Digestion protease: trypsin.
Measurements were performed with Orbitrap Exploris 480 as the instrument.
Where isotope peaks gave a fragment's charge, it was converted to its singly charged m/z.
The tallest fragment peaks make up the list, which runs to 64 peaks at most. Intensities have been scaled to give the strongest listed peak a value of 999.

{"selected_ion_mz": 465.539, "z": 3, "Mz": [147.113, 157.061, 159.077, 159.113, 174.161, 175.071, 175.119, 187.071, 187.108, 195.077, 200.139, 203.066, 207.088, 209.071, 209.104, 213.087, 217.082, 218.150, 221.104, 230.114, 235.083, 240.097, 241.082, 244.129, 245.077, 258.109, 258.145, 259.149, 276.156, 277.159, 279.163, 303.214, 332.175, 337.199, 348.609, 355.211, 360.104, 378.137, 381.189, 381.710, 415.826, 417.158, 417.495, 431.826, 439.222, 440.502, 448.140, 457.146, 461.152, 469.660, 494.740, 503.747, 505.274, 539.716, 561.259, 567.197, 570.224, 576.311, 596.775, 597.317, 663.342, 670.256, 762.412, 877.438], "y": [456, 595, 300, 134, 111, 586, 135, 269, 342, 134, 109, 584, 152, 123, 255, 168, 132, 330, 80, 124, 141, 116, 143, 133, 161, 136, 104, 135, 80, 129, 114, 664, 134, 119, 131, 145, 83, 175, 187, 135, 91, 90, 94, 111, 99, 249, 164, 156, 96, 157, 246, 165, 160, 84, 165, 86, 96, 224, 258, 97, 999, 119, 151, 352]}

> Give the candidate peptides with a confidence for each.
SDADEN[Deamidated]VSASDKR
Confidence: firm

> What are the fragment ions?
| m/z | ion |
|---|---|
| 175.07 | a2+ |
| 175.12 | y1+ |
| 203.07 | b2+ |
| 258.15 | int VSA |
| 303.21 | y2+ |
| 332.18 | y6++ |
| 360.10 | int DEN[Deamidated] |
| 381.71 | y7++ |
| 439.22 | y8++ |
| 494.74 | y9-H2O++ |
| 503.75 | y9++ |
| 505.27 | y4+ |
| 561.26 | y10++ |
| 576.31 | y5+ |
| 596.78 | y11++ |
| 663.34 | y6+ |
| 762.41 | y7+ |
| 877.44 | y8+ |